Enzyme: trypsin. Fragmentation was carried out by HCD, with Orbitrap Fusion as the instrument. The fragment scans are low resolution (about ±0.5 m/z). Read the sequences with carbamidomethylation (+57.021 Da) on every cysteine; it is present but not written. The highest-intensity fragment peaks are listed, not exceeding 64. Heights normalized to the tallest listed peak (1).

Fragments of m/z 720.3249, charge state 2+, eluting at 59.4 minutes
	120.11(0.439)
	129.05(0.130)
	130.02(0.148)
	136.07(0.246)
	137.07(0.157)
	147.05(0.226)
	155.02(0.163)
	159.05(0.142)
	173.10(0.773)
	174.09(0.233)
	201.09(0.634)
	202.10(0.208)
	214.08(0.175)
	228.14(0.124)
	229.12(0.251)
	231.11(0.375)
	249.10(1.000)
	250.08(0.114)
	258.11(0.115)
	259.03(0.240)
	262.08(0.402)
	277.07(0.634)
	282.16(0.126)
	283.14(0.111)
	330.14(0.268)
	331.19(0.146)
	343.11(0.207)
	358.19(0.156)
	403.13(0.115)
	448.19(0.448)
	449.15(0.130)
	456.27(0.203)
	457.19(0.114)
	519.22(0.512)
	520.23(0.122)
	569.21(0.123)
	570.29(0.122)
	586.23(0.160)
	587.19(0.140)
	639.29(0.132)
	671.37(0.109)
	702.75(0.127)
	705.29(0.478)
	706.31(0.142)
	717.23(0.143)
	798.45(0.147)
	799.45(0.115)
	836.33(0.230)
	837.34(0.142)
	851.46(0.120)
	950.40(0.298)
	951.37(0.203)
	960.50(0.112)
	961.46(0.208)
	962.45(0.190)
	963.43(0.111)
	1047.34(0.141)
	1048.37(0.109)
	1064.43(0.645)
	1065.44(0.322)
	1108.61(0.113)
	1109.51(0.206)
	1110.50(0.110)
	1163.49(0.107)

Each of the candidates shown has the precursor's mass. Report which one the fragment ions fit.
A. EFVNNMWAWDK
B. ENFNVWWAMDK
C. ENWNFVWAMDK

Choose A, EFVNNMWAWDK.

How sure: 99%
Peak labels: {"imm. F": 120.11, "y1-H2O": 129.05, "y1-NH3": 130.02, "y1": 147.05, "imm. W": 159.05, "a2": 249.10, "b2-H2O": 259.03, "y2": 262.08, "b2": 277.07, "b3-H2O": 358.19, "y3": 448.19, "y3 iso1": 449.15, "y4": 519.22, "y4 iso1": 520.23, "b5-H2O": 586.23, "y5": 705.29, "y5 iso1": 706.31, "b6-H2O": 717.23, "y6": 836.33, "y6 iso1": 837.34, "y7": 950.40, "y7 iso1": 951.37, "y8": 1064.43, "y8 iso1": 1065.44, "y9": 1163.49}